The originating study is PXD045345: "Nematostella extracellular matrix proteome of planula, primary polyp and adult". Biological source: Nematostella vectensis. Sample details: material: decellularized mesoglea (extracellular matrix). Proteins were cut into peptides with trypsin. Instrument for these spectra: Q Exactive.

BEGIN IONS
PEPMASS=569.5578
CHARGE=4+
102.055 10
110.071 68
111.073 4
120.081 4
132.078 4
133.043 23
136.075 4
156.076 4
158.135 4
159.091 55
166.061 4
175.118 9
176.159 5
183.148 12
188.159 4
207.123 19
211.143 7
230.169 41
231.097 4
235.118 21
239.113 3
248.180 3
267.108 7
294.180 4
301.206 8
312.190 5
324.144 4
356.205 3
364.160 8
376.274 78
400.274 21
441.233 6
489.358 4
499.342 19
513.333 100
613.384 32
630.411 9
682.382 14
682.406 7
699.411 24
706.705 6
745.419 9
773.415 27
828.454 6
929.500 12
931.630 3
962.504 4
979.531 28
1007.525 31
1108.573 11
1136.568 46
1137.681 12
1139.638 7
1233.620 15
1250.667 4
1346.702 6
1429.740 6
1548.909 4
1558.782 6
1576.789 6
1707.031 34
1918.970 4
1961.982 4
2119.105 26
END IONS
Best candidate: [+229.1629]-AVVNC[+57.0215]PHEPITEWHK[+229.1629] (prob. 99%)
Modifications: a TMT 6/10/11-plex tag on the N-terminus, carbamidomethylation on C5 and a TMT 6/10/11-plex tag on K15 | Calculated monoisotopic mass: 2274.1985 Da | Precursor error: +1.6 ppm | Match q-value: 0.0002 | Protein match: C2 domain-containing protein (NEMVEDRAFT_v1g205524, A7S1X8) | Neutral mass: 2274.202 Da | Order not fixed by the main ion series: P6-H7
Annotated peaks:
102.055 imm E
110.071 imm H
111.073 imm H isotope
133.043 imm C(cam)
159.091 imm W
183.148 int(PI-CO)
207.123 int(PH-CO)
211.143 int(PI)
230.169 intact tag
231.097 int(TE)
235.118 int(PH)
239.113 int(HE-CO)
267.108 int(HE)
294.180 int(PIT-H2O)
301.206 b1
312.190 int(PIT)
324.144 int(WH)
364.160 int(PHE)
376.274 y1
400.274 b2
441.233 int(EPIT)
499.342 b3
513.333 y2
613.384 b4
682.382 y3-NH3
699.411 y3
745.419 a5
773.415 b5
828.454 y4
929.500 y5
979.531 a7
1007.525 b7
1108.573 a8
1136.568 b8
1139.638 y7
1233.620 b9
1250.667 y8-H2O
1346.702 b10
1429.740 b11-H2O
1558.782 b12-H2O
1576.789 b12